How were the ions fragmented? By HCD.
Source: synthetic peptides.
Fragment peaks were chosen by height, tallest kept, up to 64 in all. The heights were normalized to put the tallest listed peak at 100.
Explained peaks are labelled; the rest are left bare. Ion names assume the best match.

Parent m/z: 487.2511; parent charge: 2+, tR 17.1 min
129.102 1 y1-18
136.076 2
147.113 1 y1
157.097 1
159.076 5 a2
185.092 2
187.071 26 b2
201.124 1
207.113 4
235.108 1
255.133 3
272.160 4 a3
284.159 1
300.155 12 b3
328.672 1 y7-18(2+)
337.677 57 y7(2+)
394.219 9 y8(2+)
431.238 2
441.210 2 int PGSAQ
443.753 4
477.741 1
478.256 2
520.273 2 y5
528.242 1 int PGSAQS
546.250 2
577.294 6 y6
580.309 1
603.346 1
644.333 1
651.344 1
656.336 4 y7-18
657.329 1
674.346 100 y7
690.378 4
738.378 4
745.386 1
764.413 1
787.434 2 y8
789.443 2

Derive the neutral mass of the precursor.
The neutral mass is 972.488 Da, from (m/z − 1.00728) × 2.

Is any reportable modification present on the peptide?
No, none to report.

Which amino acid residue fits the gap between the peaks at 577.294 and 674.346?
The observed gap, 97.052, agrees with the residue mass of proline (P), 97.053.

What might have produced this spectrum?
DALPGSAQSK
ID confidence: secure, 99%